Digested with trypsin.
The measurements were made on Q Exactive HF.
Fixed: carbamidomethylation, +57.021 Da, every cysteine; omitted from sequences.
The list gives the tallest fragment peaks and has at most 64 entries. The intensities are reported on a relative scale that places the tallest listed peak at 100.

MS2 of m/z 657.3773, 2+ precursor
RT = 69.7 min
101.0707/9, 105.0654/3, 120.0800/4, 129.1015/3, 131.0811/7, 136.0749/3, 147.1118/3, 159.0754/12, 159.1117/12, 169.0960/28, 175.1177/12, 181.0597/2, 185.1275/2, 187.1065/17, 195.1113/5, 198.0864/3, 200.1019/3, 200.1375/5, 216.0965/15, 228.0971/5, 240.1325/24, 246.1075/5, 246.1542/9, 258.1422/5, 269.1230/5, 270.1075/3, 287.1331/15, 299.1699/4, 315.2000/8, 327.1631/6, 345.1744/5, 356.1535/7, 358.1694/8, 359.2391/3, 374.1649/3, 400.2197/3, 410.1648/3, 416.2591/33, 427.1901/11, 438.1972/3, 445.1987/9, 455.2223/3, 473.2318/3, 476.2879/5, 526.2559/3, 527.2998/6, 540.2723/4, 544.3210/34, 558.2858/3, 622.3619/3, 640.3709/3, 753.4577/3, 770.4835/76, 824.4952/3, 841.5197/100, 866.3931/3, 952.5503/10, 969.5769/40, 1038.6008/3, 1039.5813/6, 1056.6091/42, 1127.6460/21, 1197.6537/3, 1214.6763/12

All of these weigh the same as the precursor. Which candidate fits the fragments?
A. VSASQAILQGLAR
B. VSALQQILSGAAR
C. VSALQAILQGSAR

A.

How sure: high, 99%
Explained peaks: 101.0707 [immonium Q] | 131.0811 [int SA-CO] | 159.0754 [int SA] | 159.1117 [a2] | 169.0960 [b2-H2O] | 175.1177 [y1] | 185.1275 [int AI] | 187.1065 [b2] | 198.0864 [int SQ-H2O] | 200.1019 [int QA] | 216.0965 [int SQ] | 228.0971 [int SAS-H2O] | 240.1325 [b3-H2O] | 246.1075 [int SAS] | 246.1542 [y2] | 258.1422 [b3] | 269.1230 [int ASQ-H2O] | 287.1331 [int ASQ] | 299.1699 [int LQG] | 327.1631 [b4-H2O] | 345.1744 [b4] | 358.1694 [int ASQA] | 359.2391 [y3] | 374.1649 [int SASQ] | 400.2197 [int SQAI] | 416.2591 [y4] | 455.2223 [b5-H2O] | 473.2318 [b5] | 526.2559 [b6-H2O] | 544.3210 [y5] | 640.3709 [y6-NH3] | 753.4577 [y7-NH3] | 770.4835 [y7] | 824.4952 [y8-NH3] | 841.5197 [y8] | 952.5503 [y9-NH3] | 969.5769 [y9] | 1038.6008 [y10-H2O] | 1039.5813 [y10-NH3] | 1056.6091 [y10] | 1127.6460 [y11] | 1197.6537 [y12-NH3] | 1214.6763 [y12]